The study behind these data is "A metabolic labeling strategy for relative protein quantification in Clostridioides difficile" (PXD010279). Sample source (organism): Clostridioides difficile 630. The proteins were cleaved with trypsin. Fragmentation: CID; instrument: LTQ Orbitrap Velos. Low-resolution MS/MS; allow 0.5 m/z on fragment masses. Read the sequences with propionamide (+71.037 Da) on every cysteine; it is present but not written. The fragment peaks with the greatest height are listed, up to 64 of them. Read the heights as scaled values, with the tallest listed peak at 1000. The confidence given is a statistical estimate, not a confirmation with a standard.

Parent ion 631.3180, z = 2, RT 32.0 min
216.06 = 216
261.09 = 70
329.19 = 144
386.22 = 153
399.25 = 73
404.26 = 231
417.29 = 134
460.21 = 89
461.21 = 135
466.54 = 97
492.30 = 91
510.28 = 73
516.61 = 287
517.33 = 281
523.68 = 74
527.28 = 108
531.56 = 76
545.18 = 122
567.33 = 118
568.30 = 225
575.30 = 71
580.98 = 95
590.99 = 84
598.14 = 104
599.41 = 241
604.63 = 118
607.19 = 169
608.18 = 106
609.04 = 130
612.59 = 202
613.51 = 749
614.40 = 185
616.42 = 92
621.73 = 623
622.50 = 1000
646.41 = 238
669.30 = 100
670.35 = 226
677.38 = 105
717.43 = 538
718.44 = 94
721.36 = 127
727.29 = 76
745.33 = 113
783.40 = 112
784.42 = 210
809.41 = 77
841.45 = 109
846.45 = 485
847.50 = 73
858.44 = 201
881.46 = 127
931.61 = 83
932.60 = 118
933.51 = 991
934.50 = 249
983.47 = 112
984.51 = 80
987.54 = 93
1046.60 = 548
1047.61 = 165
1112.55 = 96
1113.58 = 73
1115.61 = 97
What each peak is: y3 +EQK at 404.26, y4 +I at 517.33, y5 +E at 646.41, y6 +A at 717.43, y7 +E at 846.45, y8 +S at 933.51, y9 +L at 1046.60, y9++ at 523.68, y10++ +N at 580.98, b2 +TN at 216.06, b3 +L at 329.19, b5 +SE at 545.18, b6 +A at 616.42, b7 +E at 745.33, b8 +I at 858.44, b9 +E at 987.54, b10 +Q at 1115.61, y3-H2O at 386.22, b4-NH3 at 399.25, b5-H2O at 527.28, b7-H2O at 727.29, b8-NH3 at 841.45, precursor-H2O++ at 622.50, y6 isotope at 718.44, y7 isotope at 847.50, y8 isotope at 934.50, y9 isotope at 1047.61
Best match: TNLSEAEIEQK - 0.99
Modifications: none; Chemical formula: C52H88N14O22; Cleavages seen: 10 of 10; Observed mass: 1260.621 Da; Cleavage: one end was not made by the enzyme